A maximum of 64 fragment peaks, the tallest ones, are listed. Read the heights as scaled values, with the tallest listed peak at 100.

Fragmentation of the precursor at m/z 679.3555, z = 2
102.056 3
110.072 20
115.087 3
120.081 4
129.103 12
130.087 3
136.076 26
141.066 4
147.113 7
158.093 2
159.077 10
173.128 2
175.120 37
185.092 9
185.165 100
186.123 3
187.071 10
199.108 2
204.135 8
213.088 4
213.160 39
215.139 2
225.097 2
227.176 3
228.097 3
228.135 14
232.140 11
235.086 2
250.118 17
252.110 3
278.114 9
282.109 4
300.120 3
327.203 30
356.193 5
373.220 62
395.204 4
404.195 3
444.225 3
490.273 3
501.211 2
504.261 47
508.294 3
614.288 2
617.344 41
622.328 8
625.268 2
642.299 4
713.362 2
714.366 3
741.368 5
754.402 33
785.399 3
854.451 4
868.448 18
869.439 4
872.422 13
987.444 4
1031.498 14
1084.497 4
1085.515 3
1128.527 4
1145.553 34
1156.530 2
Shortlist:
* VINYNHLMPTR | 0.99
PTMs: none
Molecular formula: C60H96N18O16S
Mass error: -0.6 ppm
Intensity explained: 74%
Bond coverage: 8 of 10
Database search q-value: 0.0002
Protein match: 60S ribosomal protein L27 (SMACR_02509, A0A8S8ZN93)
Observed mass: 1356.696 Da
Ion assignments:
175.12 → y1
373.22 → y3
504.26 → y4
617.34 → y5
754.40 → y6
868.45 → y7
1145.55 → y9
213.16 → b2
327.20 → b3
741.37 → b6
854.45 → b7
158.09 → y1-NH3
356.19 → y3-NH3
1128.53 → y9-NH3
185.17 → a2
199.11 → internal PT
228.14 → internal IN
250.12 → internal NY-CO
252.11 → internal NH
278.11 → internal NY
110.07 → imm(H)
136.08 → imm(Y)

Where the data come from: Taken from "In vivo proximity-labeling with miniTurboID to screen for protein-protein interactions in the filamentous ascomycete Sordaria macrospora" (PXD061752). The sample was taken from Sordaria macrospora. Proximity labeling (BioID) with a smaller miniTurboID biotin ligase was tested in the filamentous fungus Sordaria macrospora, using the STRIPAK interactor SCI1 as bait. Strains expressing SCI1-TurboID, SCI1-miniTurboID (complementing a sci1 deletion) or free TurboID (control) were grown in three biological replicates, and biotinylated proteins were enriched and identified by label-free LC-MS. Sample conditions: material: mycelium, biotin affinity-enriched proteins; medium: Biomalt maize medium. Proteolysis: trypsin. What were the spectra measured on? Q Exactive HF. Peaks come from MaxQuant's processed lists, in which most multiply charged fragments are given as 1+.